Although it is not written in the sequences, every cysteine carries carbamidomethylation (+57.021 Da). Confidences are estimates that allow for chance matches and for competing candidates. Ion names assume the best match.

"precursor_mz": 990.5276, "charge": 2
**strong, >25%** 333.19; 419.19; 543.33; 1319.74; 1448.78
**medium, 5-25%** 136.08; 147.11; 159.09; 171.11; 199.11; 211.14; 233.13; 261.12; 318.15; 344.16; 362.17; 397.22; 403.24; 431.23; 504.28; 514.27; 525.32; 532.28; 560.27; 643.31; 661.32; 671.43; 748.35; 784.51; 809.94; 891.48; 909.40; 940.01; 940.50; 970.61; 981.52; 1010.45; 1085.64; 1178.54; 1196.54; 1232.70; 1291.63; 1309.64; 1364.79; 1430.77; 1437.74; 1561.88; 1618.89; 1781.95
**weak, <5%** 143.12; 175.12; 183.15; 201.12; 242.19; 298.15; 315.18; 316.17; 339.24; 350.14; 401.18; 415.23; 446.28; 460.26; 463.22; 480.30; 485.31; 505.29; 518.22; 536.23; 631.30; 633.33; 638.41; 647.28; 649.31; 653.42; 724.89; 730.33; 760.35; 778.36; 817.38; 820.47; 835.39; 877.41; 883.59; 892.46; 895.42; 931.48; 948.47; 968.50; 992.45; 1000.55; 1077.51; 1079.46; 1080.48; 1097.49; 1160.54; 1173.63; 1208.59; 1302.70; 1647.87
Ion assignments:
m/z 543.33: y4
m/z 419.19: b4
m/z 1448.78: y12
m/z 1319.74: y11
m/z 333.19: y2
m/z 136.08: imm. Y
m/z 171.11: a2
m/z 532.28: b5
m/z 671.43: y5
m/z 504.28: a5
m/z 1618.89: y14
m/z 199.11: b2
m/z 940.50: y16^2+i
m/z 1085.64: y9
m/z 970.61: y8
m/z 661.32: b6
m/z 784.51: y6
m/z 1232.70: y10
m/z 940.01: y16^2
m/z 362.17: b3
m/z 318.15: internal-PYG
m/z 525.32: y4-H2O
m/z 1781.95: y15
m/z 397.22: internal-PLW
m/z 1010.45: b9
m/z 159.09: imm. W
m/z 514.27: b5-H2O
m/z 560.27: internal-PYGIE
m/z 211.14: internal-PL
m/z 1178.54: b11-H2O
m/z 891.48: y15^2
m/z 981.52: prec-H2O^2
m/z 1309.64: b12
m/z 233.13: internal-PY-CO
m/z 643.31: b6-H2O
m/z 1196.54: b11
m/z 809.94: y14^2
m/z 431.23: internal-PYGI
m/z 344.16: b3-H2O
m/z 147.11: y1
m/z 1430.77: y12-H2O
m/z 748.35: b7
m/z 261.12: internal-PY
m/z 1291.63: b12-H2O
m/z 1437.74: b13
m/z 1079.46: b10-H2O
m/z 877.41: b8-H2O
m/z 883.59: y7
m/z 183.15: internal-PL-CO
m/z 242.19: internal-LK
m/z 446.28: y3
m/z 895.42: b8
m/z 1097.49: b10
m/z 463.22: internal-YGIE
m/z 1647.87: b15
m/z 316.17: y2-NH3
m/z 315.18: y2-H2O
m/z 401.18: b4-H2O
m/z 339.24: internal-LKP
m/z 724.89: y12^2
m/z 633.33: a6
m/z 350.14: internal-SFD
Top candidate: TPYGIESFDSVLKPLWK
Match confidence: confident
Molecular formula: C95H142N20O26
Precursor error: +0.1 ppm
Cleavages seen: 16 of 16
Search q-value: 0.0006
Measured neutral mass: 1979.041 Da

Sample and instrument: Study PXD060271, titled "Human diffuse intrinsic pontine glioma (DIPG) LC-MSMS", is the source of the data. The sample analysed here came from Homo sapiens. The study examines how H3.3K27M oncohistones drive CREB5/ID1 expression to sustain stem-like states in diffuse intrinsic pontine glioma (DIPG) cells, and how CREB5 works with the chromatin remodeler BRG1. This dataset is an anti-Flag immunoprecipitation mass spectrometry experiment in DIPG cells, comparing a Flag-tagged bait with an empty vector control. Protease used: trypsin. Peptides were fragmented with HCD and the spectra were recorded on Q Exactive HF.